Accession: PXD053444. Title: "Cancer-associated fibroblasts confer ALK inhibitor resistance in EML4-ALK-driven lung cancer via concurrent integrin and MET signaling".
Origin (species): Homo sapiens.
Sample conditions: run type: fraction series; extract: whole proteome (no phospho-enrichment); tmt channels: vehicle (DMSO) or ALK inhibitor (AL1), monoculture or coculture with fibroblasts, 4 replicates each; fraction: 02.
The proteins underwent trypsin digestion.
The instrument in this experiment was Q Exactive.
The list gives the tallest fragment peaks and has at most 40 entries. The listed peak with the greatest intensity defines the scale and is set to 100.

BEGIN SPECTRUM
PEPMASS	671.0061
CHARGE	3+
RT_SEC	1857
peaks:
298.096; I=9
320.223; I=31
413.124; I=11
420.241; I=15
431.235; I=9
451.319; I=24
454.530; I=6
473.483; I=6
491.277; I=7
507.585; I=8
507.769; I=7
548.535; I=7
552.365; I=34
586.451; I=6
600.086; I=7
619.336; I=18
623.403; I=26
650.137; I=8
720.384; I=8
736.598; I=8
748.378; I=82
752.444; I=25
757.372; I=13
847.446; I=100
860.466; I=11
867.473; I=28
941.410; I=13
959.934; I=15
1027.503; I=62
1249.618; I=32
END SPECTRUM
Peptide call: [TMTpro]-DAQEVHC[Carbamidomethyl]DEATK[TMTpro], 99%
Chemical formula: C71[13C]14H137N19[15N]4O30S | Error: -0.4 ppm | Intensity explained: 72% | Bonds covered: 11 of 11 | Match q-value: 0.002 | Source protein: Biotinidase (BTD, P43251) | Residues: 374-385 | Measured neutral mass: 2009.996 Da | Order not fixed by the main ion series: none
Fragment ions:
- b5, 847.45
- b4, 748.38
- y6, 1027.50
- y2, 552.37
- y5, 867.47
- y3, 623.40
- y4, 752.44
- y1, 451.32
- b3, 619.34
- b1, 420.24
- internal HC[Carbamidomethyl]D, 413.12
- internal HC[Carbamidomethyl], 298.10
- a4, 720.38
- y10^3, 507.59
- b2, 491.28